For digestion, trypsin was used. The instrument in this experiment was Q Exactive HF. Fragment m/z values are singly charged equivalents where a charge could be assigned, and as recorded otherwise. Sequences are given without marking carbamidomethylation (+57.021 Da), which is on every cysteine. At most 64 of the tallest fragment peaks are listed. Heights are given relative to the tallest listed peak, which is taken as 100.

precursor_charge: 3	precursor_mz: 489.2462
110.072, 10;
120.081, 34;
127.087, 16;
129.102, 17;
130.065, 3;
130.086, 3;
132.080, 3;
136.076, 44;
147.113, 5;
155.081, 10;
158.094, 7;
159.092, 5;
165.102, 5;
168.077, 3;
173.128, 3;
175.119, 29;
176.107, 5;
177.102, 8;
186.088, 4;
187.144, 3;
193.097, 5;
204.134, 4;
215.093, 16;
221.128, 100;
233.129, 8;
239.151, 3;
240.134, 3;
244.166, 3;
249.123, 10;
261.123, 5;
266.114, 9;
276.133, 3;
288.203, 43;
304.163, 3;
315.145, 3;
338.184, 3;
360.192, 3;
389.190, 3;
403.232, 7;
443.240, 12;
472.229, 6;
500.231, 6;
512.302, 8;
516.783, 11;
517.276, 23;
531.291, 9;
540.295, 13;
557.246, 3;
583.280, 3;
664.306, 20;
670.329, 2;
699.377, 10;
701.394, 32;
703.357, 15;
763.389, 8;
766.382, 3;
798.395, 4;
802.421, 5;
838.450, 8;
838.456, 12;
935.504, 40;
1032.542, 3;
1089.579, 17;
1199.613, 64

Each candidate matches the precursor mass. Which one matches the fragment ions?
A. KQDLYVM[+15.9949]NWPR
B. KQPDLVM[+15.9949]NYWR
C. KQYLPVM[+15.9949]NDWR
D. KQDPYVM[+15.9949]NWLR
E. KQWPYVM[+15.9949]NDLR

Best fit: E

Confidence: 99%
Ion assignments: 175.119: y1, 288.203: y2, 403.232: y3, 517.276: y4, 664.306: y5, 763.389: y6, 443.240: b3, 540.295: b4, 703.357: b5, 802.421: b6, 158.094: y1-NH3, 699.377: y6-CH4SO, 239.151: b2-H2O, 240.134: b2-NH3, 120.081: b2-H2O^2, 512.302: a4, 360.192: internal PYV, 136.076: Imm-Y, 159.092: Imm-W